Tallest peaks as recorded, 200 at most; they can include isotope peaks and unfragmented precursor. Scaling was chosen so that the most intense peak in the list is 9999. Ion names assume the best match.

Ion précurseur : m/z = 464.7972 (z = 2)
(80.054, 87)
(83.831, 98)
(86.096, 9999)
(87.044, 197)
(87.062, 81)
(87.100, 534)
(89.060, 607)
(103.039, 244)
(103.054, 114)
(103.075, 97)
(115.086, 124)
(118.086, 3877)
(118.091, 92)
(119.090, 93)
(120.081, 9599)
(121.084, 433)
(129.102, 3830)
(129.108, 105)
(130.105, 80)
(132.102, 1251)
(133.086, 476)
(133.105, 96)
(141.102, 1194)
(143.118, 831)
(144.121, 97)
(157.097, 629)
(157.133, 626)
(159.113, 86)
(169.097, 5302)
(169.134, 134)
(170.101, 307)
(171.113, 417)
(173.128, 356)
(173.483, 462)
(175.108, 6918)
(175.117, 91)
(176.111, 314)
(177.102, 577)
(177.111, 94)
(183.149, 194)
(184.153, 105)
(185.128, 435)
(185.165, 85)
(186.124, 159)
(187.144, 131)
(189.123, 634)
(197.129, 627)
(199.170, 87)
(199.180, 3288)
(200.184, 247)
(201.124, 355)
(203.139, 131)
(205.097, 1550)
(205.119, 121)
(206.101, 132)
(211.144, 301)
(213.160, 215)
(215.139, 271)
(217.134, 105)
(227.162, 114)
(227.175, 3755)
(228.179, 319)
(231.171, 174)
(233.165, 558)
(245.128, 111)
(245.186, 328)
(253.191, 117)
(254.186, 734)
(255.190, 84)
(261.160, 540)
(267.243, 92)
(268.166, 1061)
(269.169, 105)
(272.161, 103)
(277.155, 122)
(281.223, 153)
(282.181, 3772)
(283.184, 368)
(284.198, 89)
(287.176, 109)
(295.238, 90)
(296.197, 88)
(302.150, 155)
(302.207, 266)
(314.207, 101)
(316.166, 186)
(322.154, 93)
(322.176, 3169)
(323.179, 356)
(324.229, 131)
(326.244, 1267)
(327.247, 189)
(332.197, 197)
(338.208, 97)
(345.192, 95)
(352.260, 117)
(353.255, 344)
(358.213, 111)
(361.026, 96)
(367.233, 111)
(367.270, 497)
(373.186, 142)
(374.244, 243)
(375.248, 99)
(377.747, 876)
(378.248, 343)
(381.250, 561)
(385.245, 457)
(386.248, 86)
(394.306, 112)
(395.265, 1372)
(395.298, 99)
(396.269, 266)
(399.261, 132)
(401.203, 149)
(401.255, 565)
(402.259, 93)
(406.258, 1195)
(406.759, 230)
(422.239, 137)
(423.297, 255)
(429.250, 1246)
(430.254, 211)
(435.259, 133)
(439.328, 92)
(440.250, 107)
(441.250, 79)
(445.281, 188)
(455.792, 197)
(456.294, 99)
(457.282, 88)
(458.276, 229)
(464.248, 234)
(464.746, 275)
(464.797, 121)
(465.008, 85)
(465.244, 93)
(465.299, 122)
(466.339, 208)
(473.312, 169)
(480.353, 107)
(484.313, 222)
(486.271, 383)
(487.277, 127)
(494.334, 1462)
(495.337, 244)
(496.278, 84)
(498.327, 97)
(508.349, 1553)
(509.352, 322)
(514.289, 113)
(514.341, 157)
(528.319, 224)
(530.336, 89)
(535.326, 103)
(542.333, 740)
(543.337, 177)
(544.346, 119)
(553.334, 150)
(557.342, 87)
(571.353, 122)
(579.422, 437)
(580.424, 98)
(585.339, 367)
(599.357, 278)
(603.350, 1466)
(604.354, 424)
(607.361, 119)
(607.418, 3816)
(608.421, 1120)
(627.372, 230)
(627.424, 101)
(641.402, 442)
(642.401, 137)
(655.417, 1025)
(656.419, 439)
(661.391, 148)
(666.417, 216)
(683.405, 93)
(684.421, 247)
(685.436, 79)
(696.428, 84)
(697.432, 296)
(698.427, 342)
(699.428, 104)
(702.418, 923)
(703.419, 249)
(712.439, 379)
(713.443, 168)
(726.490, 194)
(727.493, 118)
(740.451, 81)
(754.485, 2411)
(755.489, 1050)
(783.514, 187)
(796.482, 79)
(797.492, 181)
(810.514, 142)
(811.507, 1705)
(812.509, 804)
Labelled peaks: 118.086 is y1, 175.108 is y2, 322.176 is y3, 435.259 is y4, 603.350 is y6, 702.418 is y7, 227.175 is b2, 326.244 is b3, 423.297 is b4, 494.334 is b5, 607.418 is b6, 754.485 is b7, 811.507 is b8, 157.097 is y2-H2O, 199.180 is a2, 466.339 is a5, 579.422 is a6, 726.490 is a7, 783.514 is a8, 455.792 is precursor-H2O^2+, 464.797 is precursor^2+, 141.102 is int(PA-CO), 157.133 is int(AI-CO), 169.097 is int(PA), 169.134 is int(VP-CO), 177.102 is int(FG-CO), 185.128 is int(AI), 185.165 is int(IV-CO), 197.129 is int(VP), 205.097 is int(FG), 213.160 is int(IV), 233.165 is int(IF-CO), 261.160 is int(IF), 268.166 is int(VPA), 282.181 is int(PAI), 332.197 is int(AIF), 381.250 is int(IVPA), 429.250 is int(PAIF), 486.271 is int(PAIFG), 86.096 is imm(L/I), 120.081 is imm(F), 87.100 is imm(L/I) 13C, 119.090 is y1 13C, 121.084 is imm(F) 13C, 170.101 is int(PA) 13C, 176.111 is y2 13C, 200.184 is a2 13C, 206.101 is int(FG) 13C, 228.179 is b2 13C, 269.169 is int(VPA) 13C, 283.184 is int(PAI) 13C, 323.179 is y3 13C, 327.247 is b3 13C, 430.254 is int(PAIF) 13C, 456.294 is precursor-H2O^2+ 13C, 465.299 is precursor^2+ 13C, 487.277 is int(PAIFG) 13C, 495.337 is b5 13C, 580.424 is a6 13C, 604.354 is y6 13C, 608.421 is b6 13C, 703.419 is y7 13C, 727.493 is a7 13C, 755.489 is b7 13C, 812.509 is b8 13C
Ranked matches:
- IIVPAIFGV, probability 0.99
Molecular formula: C47H77N9O10 | Monoisotopic mass: 927.5793 Da | Error: +0.5 ppm | Share of listed intensity explained: 70% | Bonds covered: 7 of 8 | Source protein: Glycerol-3-phosphate acyltransferase 4 (GPAT4, Q86UL3) | Organism: Homo sapiens | Measured neutral mass: 927.580 Da | Order taken from the database: none

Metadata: Taxonomy: Homo sapiens. Sample details: run type: fraction series; strain: SK-N-MC expressing HLA-A*02:01; material: cells; health: Ewing sarcoma; treatment: interferon gamma; dose: 100 IU/mL; time: 24 h; extract: HLA class I peptides (bb7.2 immunoprecipitation); fraction: 4. Protease treatment was omitted before the peptides were measured. Fragmentation by HCD; spectra measured on Orbitrap Fusion.